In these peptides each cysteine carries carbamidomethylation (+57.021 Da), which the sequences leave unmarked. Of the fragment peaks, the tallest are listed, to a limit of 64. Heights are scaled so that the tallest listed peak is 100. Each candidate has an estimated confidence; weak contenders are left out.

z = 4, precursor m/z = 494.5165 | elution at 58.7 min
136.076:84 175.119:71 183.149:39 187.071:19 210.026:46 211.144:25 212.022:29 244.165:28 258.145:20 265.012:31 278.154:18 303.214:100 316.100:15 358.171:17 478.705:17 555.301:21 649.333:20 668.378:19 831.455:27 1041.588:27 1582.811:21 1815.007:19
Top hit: KETGENFKPLYLHDKR 90%
PTMs: none; Formula: C89H139N25O26; Calculated mass: 1974.0323 Da; Matched intensity: 66%; Source protein: Mitochondrial small ribosomal subunit Rsm22 (LtaPh_2403200, A0A640KIN5); Position in protein: 207-222; Measured neutral mass: 1974.037 Da; Order taken from the database: K1-E2, T3-K8, P9-L10, H13-D14
Ions assigned: 175.119 y1, 303.214 y2, 555.301 y4, 278.154 y4^2, 668.378 y5, 831.455 y6, 1041.588 y8, 258.145 b2, 183.149 PL-28 internal, 187.071 GE internal, 211.144 PL internal, 136.076 imm. Y

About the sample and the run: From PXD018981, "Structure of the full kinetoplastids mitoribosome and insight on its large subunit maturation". The study covers Leishmania tarentolae and Trypanosoma cruzi cruzi. Protein cleavage by trypsin. Setup: Q Exactive, HCD.